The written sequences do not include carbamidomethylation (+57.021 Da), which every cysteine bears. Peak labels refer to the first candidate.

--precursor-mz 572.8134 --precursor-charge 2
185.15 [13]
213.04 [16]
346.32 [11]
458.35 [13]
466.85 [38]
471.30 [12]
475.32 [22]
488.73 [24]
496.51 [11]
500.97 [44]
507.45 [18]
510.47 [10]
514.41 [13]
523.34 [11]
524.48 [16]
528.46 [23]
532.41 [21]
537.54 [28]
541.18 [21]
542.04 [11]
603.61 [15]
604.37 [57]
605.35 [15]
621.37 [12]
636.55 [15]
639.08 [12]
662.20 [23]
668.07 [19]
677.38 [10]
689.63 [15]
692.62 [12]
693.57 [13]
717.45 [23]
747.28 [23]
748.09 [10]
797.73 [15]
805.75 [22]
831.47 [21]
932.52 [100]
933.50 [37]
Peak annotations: 346.32 y3 +AQK; 475.32 y4 +E; 604.37 y5 +E; 717.45 y6 +L; 831.47 y7 +N; 932.52 y8 +T; 466.85 y8 2+; 523.34 b5-H2O; 185.15 a2; 605.35 y5 iso1; 933.50 y8 iso1
Suggested sequence: LVTNLEEAQK 0.99
Precursor error: -1.1 ppm
Matched intensity: 41%
Cleavages seen: 6 of 9
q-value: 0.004
Specificity: one end was not made by the enzyme
Residues whose order the peaks leave open: L1-V2, A8-K10

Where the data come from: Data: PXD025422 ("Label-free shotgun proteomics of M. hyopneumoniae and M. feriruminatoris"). Species listed for the study: Mesomycoplasma hyopneumoniae 232 and Mycoplasma feriruminatoris. Recorded for this sample: strain: 232; material: cells; medium: Hayflick medium without glucose with 0.5% sodium pyruvate; time: 48 h growth. Peptides were generated by digestion with trypsin. Measured on LTQ Orbitrap Velos (CID). Fragment tolerance: 0.5 m/z.